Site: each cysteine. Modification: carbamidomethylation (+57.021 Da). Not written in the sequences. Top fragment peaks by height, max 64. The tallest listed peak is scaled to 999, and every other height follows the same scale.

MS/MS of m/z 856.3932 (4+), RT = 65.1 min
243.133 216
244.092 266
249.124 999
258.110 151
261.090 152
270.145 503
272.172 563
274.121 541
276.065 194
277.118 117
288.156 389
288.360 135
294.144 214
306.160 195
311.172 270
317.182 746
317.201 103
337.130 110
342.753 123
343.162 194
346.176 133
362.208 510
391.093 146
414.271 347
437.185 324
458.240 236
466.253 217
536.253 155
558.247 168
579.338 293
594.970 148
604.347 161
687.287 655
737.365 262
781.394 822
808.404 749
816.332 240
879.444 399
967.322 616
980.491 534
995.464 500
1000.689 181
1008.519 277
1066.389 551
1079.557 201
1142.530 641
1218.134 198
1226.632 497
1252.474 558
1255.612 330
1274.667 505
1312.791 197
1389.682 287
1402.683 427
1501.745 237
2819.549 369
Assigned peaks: {"270.145": "b3-H2O+", "272.172": "y2+", "288.156": "b3+", "391.093": "int. CDD", "466.253": "y4+", "579.338": "y5+", "781.394": "y7+", "1008.519": "y9+", "1079.557": "y10+", "1226.632": "y11+", "1389.682": "y12+"}
Candidates: {"SVTLCDDTPLCM[Oxidation]ADLTSHYFANLSDIGHPR": "90%"}
Modified residues: oxidation on M12
Calculated monoisotopic mass: 3421.5377 Da
Measured neutral mass: 3421.544 Da
Order taken from the database: S1-T3, L4-H18, N22-L23, S24-D25, G27-H28, P29-R30
Likely co-fragmented peptide: NPVFLFYSEDSPGIK/2 at m/z 856.93, with b3+ 311.172, y4+ 414.271, b4+ 458.240, y9+ 995.464, y10+ 1142.530, y11+ 1255.612, y12+ 1402.683

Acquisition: The sample was taken from Schistosoma mansoni. Sample details: material: esophageal fragment; time: adult, 45 days after mouse infection. The protease here was trypsin.